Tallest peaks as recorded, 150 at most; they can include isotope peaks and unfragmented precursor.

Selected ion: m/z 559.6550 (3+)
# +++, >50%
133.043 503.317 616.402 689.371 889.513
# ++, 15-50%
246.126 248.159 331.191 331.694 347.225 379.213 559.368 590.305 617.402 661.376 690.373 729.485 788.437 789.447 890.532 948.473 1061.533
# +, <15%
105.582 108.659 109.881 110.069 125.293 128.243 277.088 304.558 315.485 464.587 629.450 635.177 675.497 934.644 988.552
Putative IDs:
#1 LQHPNVVC(+57.02)LLGVVTK - high
Error: -0.7 ppm; Bond coverage: 9 of 14; Organism: Homo sapiens; Observed mass: 1675.943 Da; Order not shown by the fragments: L1-H3, P4-N5, G11-V12, T14-K15
Marked peaks: 110.069 imm H, 133.043 imm C(cam), 248.159 y2, 347.225 y3, 379.213 b3, 503.317 y5, 590.305 b5, 616.402 y6, 617.402 y6 iso1, 661.376 a6, 689.371 b6, 690.373 b6 iso1, 729.485 y7, 788.437 b7, 789.447 b7 iso1, 889.513 y8, 948.473 b8

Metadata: The sample is from Homo sapiens. The protease used was trypsin. MS/MS fragmentation: HCD.